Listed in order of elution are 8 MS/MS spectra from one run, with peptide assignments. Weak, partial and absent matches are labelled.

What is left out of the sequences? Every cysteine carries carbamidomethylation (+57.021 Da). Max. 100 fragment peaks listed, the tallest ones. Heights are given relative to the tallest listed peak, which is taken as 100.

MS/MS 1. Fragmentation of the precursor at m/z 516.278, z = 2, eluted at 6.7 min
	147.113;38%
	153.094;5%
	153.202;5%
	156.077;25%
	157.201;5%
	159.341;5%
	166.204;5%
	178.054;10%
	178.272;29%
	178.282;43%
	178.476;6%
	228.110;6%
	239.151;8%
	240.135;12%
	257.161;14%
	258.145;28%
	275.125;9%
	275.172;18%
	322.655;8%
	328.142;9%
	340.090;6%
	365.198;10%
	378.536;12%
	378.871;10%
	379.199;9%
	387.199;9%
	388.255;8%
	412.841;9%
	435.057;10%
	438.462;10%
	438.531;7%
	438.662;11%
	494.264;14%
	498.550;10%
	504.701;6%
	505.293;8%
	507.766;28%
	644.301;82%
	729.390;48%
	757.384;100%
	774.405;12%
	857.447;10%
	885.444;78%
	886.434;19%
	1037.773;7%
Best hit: TREEQIQK (likely, 75%)
Labelled peaks: 147.113 = y(1)+ | 275.172 = y(2)+ | 388.255 = y(3)+ | 774.405 = y(6)+ | 387.199 = b(3)+ | 644.301 = b(5)+ | 322.655 = b(5)++ | 757.384 = b(6)+ | 379.199 = b(6)++ | 885.444 = b(7)+ | 257.161 = y(2)-H2O+ | 258.145 = y(2)-NH3+ | 729.390 = a(6)+ | 857.447 = a(7)+ | 507.766 = prec-NH3++

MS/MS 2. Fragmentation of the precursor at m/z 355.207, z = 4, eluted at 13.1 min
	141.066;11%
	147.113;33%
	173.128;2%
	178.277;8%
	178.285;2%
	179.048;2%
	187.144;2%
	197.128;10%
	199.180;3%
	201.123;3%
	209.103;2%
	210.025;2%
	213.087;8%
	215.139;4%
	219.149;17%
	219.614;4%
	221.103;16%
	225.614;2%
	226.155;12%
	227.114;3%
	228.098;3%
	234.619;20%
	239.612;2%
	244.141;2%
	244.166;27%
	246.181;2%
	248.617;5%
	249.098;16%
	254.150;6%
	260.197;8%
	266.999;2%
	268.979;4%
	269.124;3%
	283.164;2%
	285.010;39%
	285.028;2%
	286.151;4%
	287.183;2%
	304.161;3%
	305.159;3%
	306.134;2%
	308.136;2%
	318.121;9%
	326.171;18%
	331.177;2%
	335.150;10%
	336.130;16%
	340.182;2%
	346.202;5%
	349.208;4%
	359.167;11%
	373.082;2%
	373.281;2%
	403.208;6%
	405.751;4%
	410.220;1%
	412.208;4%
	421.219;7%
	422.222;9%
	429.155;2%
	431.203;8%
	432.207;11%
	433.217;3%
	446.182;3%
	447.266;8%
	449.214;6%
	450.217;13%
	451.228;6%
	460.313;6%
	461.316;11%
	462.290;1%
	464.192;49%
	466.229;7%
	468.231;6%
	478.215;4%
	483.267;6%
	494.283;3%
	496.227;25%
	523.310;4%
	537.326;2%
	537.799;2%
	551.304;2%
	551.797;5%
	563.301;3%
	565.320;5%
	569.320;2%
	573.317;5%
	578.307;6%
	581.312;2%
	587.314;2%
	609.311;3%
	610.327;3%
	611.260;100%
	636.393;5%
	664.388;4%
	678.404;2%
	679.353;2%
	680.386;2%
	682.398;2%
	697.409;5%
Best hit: none found

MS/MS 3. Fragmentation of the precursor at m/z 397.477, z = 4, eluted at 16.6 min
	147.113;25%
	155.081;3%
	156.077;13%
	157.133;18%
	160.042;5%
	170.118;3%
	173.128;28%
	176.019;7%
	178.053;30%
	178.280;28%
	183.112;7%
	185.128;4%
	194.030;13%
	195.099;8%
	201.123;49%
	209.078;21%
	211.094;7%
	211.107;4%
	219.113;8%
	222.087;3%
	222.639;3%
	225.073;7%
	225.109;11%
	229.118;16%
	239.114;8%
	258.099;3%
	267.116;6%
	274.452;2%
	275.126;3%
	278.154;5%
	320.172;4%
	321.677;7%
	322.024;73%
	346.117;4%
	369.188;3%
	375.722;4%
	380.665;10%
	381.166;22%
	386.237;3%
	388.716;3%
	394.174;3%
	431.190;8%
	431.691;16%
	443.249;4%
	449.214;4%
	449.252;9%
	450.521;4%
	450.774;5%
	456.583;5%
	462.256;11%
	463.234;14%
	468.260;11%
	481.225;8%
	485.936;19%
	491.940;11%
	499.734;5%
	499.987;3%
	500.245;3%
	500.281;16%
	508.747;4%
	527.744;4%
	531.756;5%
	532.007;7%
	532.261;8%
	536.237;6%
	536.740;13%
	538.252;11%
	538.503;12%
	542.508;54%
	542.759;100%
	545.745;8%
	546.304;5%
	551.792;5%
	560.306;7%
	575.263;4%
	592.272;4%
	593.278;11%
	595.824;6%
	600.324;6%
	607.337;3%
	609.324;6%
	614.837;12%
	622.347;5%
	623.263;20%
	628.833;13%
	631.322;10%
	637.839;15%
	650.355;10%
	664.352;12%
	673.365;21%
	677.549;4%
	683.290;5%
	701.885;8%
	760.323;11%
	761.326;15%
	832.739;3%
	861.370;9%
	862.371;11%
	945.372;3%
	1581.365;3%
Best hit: no confident match

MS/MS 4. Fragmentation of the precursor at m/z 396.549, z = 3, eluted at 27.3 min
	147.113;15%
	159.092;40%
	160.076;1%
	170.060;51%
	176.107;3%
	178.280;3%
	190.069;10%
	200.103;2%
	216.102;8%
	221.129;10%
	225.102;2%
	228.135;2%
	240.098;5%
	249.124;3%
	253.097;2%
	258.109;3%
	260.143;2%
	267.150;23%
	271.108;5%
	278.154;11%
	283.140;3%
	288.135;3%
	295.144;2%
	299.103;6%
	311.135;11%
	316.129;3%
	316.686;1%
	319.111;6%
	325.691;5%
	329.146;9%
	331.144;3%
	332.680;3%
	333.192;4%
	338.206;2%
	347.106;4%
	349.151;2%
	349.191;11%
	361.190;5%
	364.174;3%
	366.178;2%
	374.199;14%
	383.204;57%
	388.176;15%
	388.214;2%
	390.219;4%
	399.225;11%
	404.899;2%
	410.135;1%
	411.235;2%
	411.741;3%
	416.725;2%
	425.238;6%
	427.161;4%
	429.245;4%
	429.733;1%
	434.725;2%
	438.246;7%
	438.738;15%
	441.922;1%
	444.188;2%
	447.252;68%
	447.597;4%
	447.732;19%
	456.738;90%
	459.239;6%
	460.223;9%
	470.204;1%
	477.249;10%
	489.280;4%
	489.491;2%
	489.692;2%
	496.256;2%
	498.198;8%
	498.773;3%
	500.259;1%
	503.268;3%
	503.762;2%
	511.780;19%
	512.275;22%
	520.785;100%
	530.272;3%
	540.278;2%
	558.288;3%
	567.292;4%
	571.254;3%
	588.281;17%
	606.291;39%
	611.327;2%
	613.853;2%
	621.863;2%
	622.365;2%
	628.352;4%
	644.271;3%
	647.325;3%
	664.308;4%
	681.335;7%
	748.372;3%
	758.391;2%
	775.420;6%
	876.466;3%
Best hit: unidentified

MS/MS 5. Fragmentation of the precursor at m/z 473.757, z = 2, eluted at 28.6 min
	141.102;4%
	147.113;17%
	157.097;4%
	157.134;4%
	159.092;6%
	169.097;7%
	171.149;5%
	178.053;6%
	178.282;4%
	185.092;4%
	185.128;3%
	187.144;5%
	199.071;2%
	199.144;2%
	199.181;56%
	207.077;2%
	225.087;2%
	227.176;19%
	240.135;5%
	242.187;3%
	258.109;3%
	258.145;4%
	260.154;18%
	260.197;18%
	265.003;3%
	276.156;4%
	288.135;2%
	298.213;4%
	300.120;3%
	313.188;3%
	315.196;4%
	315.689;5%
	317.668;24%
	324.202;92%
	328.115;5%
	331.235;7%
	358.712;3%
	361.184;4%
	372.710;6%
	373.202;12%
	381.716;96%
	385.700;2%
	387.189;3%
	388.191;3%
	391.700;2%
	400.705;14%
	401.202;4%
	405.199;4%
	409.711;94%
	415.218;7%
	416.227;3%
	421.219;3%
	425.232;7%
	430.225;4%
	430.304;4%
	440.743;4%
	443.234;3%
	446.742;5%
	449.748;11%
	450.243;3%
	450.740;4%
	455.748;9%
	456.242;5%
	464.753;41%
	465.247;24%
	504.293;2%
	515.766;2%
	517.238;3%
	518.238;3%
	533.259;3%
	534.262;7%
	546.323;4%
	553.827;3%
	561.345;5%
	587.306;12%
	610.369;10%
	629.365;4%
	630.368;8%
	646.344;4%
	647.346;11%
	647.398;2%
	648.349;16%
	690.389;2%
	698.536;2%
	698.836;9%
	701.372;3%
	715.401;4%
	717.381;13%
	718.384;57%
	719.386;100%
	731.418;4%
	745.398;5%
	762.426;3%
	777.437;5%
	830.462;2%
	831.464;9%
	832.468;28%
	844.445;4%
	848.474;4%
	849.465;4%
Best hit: unknown

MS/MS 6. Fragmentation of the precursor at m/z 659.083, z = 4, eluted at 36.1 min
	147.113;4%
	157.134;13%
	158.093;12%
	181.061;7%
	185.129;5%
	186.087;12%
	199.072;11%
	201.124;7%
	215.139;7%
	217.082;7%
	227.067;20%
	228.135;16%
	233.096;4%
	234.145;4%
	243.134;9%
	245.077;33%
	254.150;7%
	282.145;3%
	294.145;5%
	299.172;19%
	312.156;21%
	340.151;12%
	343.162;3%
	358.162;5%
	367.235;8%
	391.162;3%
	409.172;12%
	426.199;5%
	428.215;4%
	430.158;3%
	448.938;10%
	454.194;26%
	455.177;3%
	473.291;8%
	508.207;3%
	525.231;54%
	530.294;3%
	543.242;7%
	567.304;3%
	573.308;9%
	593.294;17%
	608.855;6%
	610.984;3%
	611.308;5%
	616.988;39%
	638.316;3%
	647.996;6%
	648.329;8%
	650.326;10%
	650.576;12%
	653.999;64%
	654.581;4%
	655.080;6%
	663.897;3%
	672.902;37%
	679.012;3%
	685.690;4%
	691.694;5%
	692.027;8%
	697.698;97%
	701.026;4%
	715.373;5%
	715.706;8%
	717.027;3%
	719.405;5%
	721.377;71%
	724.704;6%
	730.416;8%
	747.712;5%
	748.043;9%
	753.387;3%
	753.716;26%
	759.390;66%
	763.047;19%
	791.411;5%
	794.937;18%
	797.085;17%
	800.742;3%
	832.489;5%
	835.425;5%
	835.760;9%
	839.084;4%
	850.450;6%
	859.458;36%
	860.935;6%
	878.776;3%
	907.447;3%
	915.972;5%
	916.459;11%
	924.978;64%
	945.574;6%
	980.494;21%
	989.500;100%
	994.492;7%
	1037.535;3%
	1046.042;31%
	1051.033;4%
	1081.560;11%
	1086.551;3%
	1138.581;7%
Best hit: no reliable match

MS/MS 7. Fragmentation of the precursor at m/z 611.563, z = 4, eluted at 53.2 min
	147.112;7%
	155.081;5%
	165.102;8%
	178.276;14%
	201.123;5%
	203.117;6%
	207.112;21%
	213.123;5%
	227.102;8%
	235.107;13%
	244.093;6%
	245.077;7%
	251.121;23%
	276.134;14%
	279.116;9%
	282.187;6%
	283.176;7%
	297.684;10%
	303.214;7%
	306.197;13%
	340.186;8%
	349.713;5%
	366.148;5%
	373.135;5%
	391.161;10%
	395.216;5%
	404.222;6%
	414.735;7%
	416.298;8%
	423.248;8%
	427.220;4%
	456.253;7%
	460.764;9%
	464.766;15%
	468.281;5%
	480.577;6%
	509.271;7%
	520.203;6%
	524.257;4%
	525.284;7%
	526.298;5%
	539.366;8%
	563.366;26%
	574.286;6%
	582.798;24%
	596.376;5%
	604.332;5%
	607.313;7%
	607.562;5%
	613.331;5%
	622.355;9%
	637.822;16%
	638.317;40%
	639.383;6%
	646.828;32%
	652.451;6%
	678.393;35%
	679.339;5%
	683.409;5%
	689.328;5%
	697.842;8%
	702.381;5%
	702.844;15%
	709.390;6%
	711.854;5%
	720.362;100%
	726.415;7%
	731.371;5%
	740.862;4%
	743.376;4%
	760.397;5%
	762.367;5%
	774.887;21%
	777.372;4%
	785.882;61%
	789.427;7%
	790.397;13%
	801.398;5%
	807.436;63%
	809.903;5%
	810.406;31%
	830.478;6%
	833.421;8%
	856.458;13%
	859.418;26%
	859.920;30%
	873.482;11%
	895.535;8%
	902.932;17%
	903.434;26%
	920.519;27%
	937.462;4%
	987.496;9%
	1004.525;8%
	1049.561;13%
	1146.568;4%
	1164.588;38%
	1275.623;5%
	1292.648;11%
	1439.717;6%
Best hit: no peptide assigned

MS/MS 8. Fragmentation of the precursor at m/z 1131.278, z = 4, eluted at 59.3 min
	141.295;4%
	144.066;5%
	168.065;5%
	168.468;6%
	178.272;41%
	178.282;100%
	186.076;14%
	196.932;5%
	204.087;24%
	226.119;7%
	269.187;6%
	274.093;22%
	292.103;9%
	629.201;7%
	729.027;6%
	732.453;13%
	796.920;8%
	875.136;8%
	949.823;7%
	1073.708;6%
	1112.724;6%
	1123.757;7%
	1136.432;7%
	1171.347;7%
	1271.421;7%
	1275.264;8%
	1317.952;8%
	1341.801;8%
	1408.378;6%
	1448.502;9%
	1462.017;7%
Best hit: unidentified

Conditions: Species in the dataset: Homo sapiens and Mus musculus. The study asks how the dioxygenase JMJD5 acts on its targets and identifies arginine hydroxylation of ISY1, which then inhibits PRMT6. These runs analyse ISY1 in the presence of wild-type or catalytically dead JMJD5, in triplicate, presumably to detect the JMJD5-dependent hydroxylation. Conditions of this sample: genotype: JMJD5 wild type. Proteins were proteolysed with trypsin. Instrument: Orbitrap Fusion Lumos, HCD.